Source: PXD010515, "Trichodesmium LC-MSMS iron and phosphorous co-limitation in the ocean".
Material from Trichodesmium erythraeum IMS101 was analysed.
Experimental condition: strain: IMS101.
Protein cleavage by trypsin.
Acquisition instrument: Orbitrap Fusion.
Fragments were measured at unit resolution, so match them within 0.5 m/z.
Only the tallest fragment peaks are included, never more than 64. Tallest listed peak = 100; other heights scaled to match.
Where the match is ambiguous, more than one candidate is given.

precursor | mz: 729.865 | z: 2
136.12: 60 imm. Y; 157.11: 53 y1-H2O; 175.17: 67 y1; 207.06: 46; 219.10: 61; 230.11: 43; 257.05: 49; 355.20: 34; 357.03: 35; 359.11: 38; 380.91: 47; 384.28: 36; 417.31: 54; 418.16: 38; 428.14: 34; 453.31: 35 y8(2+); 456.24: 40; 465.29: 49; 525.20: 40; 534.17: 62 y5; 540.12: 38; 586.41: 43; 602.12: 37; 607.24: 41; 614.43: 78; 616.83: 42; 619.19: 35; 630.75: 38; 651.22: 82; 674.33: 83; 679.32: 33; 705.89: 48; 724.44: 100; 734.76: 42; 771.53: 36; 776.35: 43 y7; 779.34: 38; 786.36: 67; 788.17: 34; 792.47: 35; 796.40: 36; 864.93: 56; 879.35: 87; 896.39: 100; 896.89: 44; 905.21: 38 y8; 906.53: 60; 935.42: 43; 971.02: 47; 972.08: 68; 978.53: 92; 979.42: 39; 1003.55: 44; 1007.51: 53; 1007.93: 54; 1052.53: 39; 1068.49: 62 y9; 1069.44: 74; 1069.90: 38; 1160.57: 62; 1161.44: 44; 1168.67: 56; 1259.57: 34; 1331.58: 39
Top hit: KYVYEELGTNSR - strong
Modified residues: none
Chemical formula: C64H99N17O22
Calculated monoisotopic mass: 1457.7151 Da
Share of listed intensity explained: 13%
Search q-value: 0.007
Neutral mass: 1457.715 Da